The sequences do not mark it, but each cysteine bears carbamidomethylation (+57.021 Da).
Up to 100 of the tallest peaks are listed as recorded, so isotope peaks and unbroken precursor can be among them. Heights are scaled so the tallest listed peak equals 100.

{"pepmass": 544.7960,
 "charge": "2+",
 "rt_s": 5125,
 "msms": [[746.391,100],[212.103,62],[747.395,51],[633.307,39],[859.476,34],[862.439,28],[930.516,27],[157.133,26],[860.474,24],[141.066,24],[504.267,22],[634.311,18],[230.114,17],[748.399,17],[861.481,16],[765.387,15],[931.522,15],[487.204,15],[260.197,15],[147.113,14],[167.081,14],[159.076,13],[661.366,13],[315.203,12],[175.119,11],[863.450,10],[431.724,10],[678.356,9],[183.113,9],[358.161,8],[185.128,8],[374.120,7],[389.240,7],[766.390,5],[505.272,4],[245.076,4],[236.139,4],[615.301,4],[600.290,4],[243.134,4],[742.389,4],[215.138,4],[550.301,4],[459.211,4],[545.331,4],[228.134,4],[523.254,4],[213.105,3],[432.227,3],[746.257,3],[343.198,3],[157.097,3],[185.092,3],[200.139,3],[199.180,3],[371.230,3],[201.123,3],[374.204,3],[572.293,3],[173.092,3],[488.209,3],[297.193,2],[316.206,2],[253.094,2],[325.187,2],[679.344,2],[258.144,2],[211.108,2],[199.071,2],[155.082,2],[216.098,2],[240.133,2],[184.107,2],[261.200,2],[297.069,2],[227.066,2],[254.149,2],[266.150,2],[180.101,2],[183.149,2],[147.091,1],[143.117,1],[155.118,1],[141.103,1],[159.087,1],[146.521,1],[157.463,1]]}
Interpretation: GTAILEDELK
Conf.: 99%
PTMs: none
Molecular formula: C47H81N11O18
Explained intensity: 75%
Cleavages seen: 8 of 9
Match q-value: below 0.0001
Precursor neutral mass: 1087.577 Da
Residues the ladder does not order: G1-T2
Fragment annotation: b2-H2O (141.066); y1 (147.113); internal TA-H2O (155.082); internal AI-CO (157.133); b2 (159.076); internal TA (173.092); internal AI (185.128); b3-H2O (212.103); b3-H2O isotope (213.105); internal LE-CO (215.138); internal ED-H2O (227.066); b3 (230.114); internal LE (243.134); internal ED (245.076); y2 (260.197); y2 isotope (261.200); a4 (315.203); a4 isotope (316.206); b4-H2O (325.187); b4 (343.198); internal LED (358.161); y3-H2O (371.230); internal EDE (374.120); y3 (389.240); internal LEDE (487.204); internal LEDE isotope (488.209); y4 (504.267); y4 isotope (505.272); y5-H2O (615.301); y5 (633.307); y5 isotope (634.311); y6 (746.391); y6 isotope (747.395); y6 2nd isotope (748.399); y7 (859.476); y7 isotope (860.474); y7 2nd isotope (861.481); y8 (930.516); y8 isotope (931.522)

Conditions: Sample conditions: organism: Bdellovibrio bacteriovorus; material: cells; extract: whole cell extract; method: Q Exactive, HCD, 120 min gradient. Cleavage enzyme: trypsin. Ion dissociation was performed by HCD.